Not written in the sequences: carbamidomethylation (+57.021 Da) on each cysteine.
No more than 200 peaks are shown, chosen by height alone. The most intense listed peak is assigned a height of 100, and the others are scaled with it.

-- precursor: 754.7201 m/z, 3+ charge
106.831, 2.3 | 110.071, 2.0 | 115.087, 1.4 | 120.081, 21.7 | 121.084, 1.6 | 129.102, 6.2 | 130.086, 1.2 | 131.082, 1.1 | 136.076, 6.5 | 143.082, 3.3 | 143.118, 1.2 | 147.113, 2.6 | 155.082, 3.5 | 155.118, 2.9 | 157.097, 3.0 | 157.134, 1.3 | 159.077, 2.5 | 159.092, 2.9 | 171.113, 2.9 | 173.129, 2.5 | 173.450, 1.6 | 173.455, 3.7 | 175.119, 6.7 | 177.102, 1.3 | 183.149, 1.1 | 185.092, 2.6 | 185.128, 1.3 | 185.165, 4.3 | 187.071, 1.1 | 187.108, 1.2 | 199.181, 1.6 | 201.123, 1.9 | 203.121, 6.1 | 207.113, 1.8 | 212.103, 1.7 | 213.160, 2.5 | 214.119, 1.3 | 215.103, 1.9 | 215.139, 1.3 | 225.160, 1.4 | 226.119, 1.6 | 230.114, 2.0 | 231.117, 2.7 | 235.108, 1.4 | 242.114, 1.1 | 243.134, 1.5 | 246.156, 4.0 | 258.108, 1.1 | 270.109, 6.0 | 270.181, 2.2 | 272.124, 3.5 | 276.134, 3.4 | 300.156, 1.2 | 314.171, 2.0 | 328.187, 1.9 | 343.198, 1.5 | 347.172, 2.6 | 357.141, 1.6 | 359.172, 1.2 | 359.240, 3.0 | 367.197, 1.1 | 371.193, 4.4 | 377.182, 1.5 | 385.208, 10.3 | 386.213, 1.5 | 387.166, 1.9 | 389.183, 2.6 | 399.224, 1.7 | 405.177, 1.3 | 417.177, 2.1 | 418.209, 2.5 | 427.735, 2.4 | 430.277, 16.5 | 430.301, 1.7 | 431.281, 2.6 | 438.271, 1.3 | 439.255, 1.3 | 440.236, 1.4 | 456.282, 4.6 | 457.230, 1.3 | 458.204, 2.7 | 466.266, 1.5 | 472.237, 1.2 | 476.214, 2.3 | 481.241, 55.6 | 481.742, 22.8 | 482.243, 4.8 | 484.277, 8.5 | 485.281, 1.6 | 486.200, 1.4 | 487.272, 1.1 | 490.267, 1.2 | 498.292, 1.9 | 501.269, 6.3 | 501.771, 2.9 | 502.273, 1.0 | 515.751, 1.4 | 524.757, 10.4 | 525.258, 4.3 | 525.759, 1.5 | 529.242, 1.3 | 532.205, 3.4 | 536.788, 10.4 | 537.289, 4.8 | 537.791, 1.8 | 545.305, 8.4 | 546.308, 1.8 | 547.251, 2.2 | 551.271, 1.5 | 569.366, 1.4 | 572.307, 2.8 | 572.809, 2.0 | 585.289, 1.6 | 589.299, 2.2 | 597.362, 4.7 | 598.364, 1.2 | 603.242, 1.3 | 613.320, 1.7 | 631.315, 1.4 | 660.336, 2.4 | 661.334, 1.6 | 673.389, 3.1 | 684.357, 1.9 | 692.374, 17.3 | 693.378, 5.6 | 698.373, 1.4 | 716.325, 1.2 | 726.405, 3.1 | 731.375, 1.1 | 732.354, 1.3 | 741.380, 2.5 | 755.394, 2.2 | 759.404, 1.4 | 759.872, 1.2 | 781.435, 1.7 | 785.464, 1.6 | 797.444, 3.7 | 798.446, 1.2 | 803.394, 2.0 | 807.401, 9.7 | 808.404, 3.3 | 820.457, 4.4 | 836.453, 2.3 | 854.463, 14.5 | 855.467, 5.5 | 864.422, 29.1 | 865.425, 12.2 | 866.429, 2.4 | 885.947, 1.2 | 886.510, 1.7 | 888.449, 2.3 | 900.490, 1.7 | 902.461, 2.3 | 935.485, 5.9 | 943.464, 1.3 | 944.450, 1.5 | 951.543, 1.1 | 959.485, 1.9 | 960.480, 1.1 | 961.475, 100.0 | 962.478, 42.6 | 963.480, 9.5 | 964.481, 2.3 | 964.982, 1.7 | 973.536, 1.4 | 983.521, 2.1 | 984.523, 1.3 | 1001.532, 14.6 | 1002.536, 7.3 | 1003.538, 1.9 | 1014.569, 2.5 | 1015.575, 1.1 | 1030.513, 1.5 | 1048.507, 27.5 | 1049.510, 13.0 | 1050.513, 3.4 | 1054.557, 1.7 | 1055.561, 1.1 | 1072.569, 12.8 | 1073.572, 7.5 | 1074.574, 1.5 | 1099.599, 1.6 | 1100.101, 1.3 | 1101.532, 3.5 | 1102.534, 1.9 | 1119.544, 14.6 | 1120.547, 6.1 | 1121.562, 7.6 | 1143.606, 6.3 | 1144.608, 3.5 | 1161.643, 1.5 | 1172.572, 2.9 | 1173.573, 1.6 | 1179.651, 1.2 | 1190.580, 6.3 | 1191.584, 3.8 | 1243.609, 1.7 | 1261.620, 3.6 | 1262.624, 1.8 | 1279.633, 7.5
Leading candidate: LGVDVIEAGFAAASPGDFDAIAR
Confidence in the match: 99%
Molecular formula: C101H156N26O33
Explained intensity: 78%
Bonds covered: 21 of 22
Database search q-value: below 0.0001
Stretches of unproven order: L1-G2
Peaks accounted for:
115.087 → int(AA-CO)
120.081 → imm. F
121.084 → imm. F isotope
129.102 → int(GV-CO)
131.082 → int(AS-CO)
143.082 → int(AA)
143.118 → a2
155.082 → int(PG)
157.097 → int(GV)
157.134 → int(AI-CO)
159.077 → int(AS)
171.113 → b2
175.119 → y1
185.092 → int(SP)
185.128 → int(AI)
185.165 → int(VI-CO)
187.071 → int(DA)
187.108 → int(VD-CO)
212.103 → int(AAS-H2O)
213.160 → int(VI)
214.119 → int(AAA)
215.103 → int(VD)
215.139 → int(IE-CO)
230.114 → int(AAS)
242.114 → int(SPG)
243.134 → int(IE)
246.156 → y2
258.108 → int(EAG)
270.109 → int(PGD)
270.181 → b3
272.124 → int(GVD)
276.134 → int(AGF)
300.156 → int(DAI)
314.171 → int(VDV)
328.187 → int(DVI)
347.172 → int(AGFA)
357.141 → int(SPGD)
359.240 → y3
367.197 → b4-H2O
371.193 → int(GVDV)
385.208 → b4
386.213 → b4 isotope
405.177 → int(EAGF)
417.177 → int(PGDF)
430.277 → y4
431.281 → y4 isotope
456.282 → a5
457.230 → int(DVIE)
466.266 → b5-H2O
472.237 → y9-H2O++
481.241 → y9++
481.742 → y9++ isotope
482.243 → y9++ 2nd isotope
484.277 → b5
485.281 → b5 isotope
515.751 → y10-H2O++
524.757 → y10++
525.258 → y10++ isotope
525.759 → y10++ 2nd isotope
532.205 → int(PGDFD)
545.305 → y5
546.308 → y5 isotope
551.271 → y11-H2O++
569.366 → a6
597.362 → b6
598.364 → b6 isotope
603.242 → int(PGDFDA)
631.315 → y13++
692.374 → y6
693.378 → y6 isotope
726.405 → b7
759.872 → y16-H2O++
797.444 → b8
798.446 → b8 isotope
807.401 → y7
808.404 → y7 isotope
836.453 → b9-H2O
854.463 → b9
855.467 → b9 isotope
864.422 → y8
865.425 → y8 isotope
866.429 → y8 2nd isotope
943.464 → y9-H2O
944.450 → y9-NH3
961.475 → y9
962.478 → y9 isotope
963.480 → y9 2nd isotope
964.481 → y9 3rd isotope
973.536 → a10
983.521 → b10-H2O
984.523 → b10-H2O isotope
1001.532 → b10
1002.536 → b10 isotope
1003.538 → b10 2nd isotope
1048.507 → y10
1049.510 → y10 isotope
1050.513 → y10 2nd isotope
1054.557 → b11-H2O
1055.561 → b11-H2O isotope
1072.569 → b11
1073.572 → b11 isotope
1074.574 → b11 2nd isotope
1101.532 → y11-H2O
1102.534 → y11-H2O isotope
1119.544 → y11
1120.547 → y11 isotope
1143.606 → b12
1144.608 → b12 isotope
1172.572 → y12-H2O
1173.573 → y12-H2O isotope
1190.580 → y12
1191.584 → y12 isotope
1243.609 → y13-H2O
1261.620 → y13
1262.624 → y13 isotope

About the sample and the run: Species listed for the study: Sulfurospirillum multivorans and Sulfurospirillum cavolei NBRC 109482. The protein sample was treated with trypsin for digestion. Run on Orbitrap Fusion, fragmented with HCD.